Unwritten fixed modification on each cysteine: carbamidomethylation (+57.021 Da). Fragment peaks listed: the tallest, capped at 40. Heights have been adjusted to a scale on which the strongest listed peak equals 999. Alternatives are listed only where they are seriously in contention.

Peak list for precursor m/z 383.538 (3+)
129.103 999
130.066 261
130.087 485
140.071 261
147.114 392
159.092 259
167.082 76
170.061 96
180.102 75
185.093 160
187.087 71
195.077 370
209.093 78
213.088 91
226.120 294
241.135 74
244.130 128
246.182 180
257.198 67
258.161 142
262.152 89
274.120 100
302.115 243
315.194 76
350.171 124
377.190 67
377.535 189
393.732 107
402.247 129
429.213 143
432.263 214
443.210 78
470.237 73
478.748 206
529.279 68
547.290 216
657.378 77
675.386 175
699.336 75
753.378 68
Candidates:
1. ETDKKDWVK, probability 99%
Modified residues: none
Species: Homo sapiens
Peak identities:
| m/z | ion |
|---|---|
| 147.11 | y1 |
| 246.18 | y2 |
| 432.26 | y3 |
| 547.29 | y4 |
| 675.39 | y5 |
| 402.25 | y6^2 |
| 129.10 | y1-H2O |
| 130.09 | y1-NH3 |
| 529.28 | y4-H2O |
| 657.38 | y5-H2O |
| 393.73 | y6-NH3^2 |
| 213.09 | b2-H2O |
| 699.34 | b6-H2O |
| 350.17 | b6-H2O^2 |
| 443.21 | b7-H2O^2 |
| 377.54 | prec-H2O^3 |
| 244.13 | int(DK) |
| 257.20 | int(KK) |
| 274.12 | int(DW-CO) |
| 302.12 | int(DW) |
| 159.09 | imm(W) |

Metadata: The sample analysed here came from Homo sapiens. The experiment used HCD for fragmentation.